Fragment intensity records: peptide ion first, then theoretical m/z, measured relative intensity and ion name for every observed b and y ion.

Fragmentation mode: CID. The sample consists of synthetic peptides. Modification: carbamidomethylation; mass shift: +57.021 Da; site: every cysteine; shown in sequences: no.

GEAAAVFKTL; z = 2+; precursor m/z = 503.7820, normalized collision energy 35
187.071   18 <b2>
233.150   80 <y2>
258.108   23 <b3>
329.146   23 <b4>
361.245   32 <y3>
375.231   6 <y7++>
387.711   5 <b8++>
400.183   39 <b5>
410.750   16 <y8++>
438.235   49 <b9++>
475.271   1 <y9++>
508.313   3 <y4>
607.381   60 <y5>
646.320   48 <b7>
678.419   50 <y6>
749.456   21 <y7>
774.414   100 <b8>
820.493   19 <y8>
875.462   71 <b9>

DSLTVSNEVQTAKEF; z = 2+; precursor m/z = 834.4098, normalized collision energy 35
295.129   9 <y2>
417.198   5 <b4>
423.224   41 <y3>
494.261   14 <y4>
516.266   5 <b5>
595.309   41 <y5>
603.298   5 <b6>
676.838   5 <y12++>
687.349   18 <b13++>
723.367   32 <y6>
733.380   18 <y13++>
751.870   100 <b14++>
776.896   9 <y14++>
822.436   14 <y7>
846.384   9 <b8>
945.452   18 <b9>
951.478   9 <y8>
1065.521   9 <y9>
1073.511   23 <b10>
1152.553   45 <y10>
1174.559   14 <b11>
1245.596   36 <b12>
1251.622   9 <y11>
1352.669   5 <y12>
1373.691   32 <b13>

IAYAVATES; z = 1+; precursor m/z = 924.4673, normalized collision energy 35
336.140   1 <y3>
419.229   3 <b4>
506.246   2 <y5>
518.297   14 <b5>
577.283   4 <y6>
589.334   20 <b6>
690.382   13 <b7>
740.346   8 <y7>
819.425   100 <b8>

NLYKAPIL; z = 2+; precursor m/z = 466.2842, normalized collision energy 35
132.102   2 <y1>
228.134   33 <b2>
245.186   4 <y2>
342.239   29 <y3>
344.195   32 <b6++>
352.721   1 <y6++>
391.198   9 <b3>
400.737   93 <b7++>
409.263   13 <y7++>
413.276   4 <y4>
541.371   10 <y5>
590.330   4 <b5>
687.382   6 <b6>
704.434   100 <y6>
800.466   30 <b7>

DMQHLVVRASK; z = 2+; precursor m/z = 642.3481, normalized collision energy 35
234.145   2 <y2>
247.075   4 <b2>
305.182   4 <y3>
362.676   2 <b6++>
375.133   4 <b3>
412.210   2 <b7++>
455.285   30 <y8++>
461.283   28 <y4>
490.261   13 <b8++>
512.192   51 <b4>
519.314   6 <y9++>
525.779   11 <b9++>
560.352   51 <y5>
569.295   43 <b10++>
584.835   100 <y10++>
625.276   81 <b5>
659.420   55 <y6>
724.345   28 <b6>
772.504   51 <y7>
823.413   19 <b7>
909.563   40 <y8>
979.514   11 <b8>
1037.621   4 <y9>
1050.551   9 <b9>
1137.583   6 <b10>

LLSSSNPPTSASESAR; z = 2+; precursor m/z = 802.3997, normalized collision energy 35
333.188   2 <y3>
453.220   1 <y9++>
462.231   2 <y4>
488.271   1 <b5>
501.746   12 <y10++>
549.263   10 <y5>
602.314   13 <b6>
620.300   4 <y6>
645.800   2 <y13++>
689.316   8 <y14++>
699.367   2 <b7>
707.332   4 <y7>
897.468   1 <b9>
905.432   10 <y9>
984.500   3 <b10>
1002.485   100 <y10>
1055.537   2 <b11>
1116.528   12 <y11>
1203.560   4 <y12>
1271.611   1 <b13>
1290.592   2 <y13>
1377.624   2 <y14>

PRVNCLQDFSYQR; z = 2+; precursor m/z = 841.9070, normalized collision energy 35
254.161   2 <b2>
466.241   2 <y3>
467.272   3 <b4>
528.759   2 <y8++>
553.273   4 <y4>
609.290   1 <b10++>
627.303   2 <b5>
700.341   100 <y5>
740.387   2 <b6>
793.381   3 <y12++>
815.368   7 <y6>
868.446   7 <b7>
943.427   4 <y7>
983.473   95 <b8>
1056.511   4 <y8>
1130.541   5 <b9>
1216.542   3 <y9>
1217.573   4 <b10>
1330.584   4 <y10>
1380.636   3 <b11>
1429.653   8 <y11>
1508.695   6 <b12>

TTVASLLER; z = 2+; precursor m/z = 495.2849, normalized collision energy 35
175.119   13 <y1>
203.103   29 <b2>
302.171   10 <b3>
304.162   18 <y2>
373.208   19 <b4>
394.237   15 <y7++>
417.246   24 <y3>
444.761   3 <y8++>
460.240   4 <b5>
530.330   16 <y4>
573.324   7 <b6>
617.362   51 <y5>
686.408   6 <b7>
688.399   78 <y6>
787.467   100 <y7>
815.451   3 <b8>
888.515   1 <y8>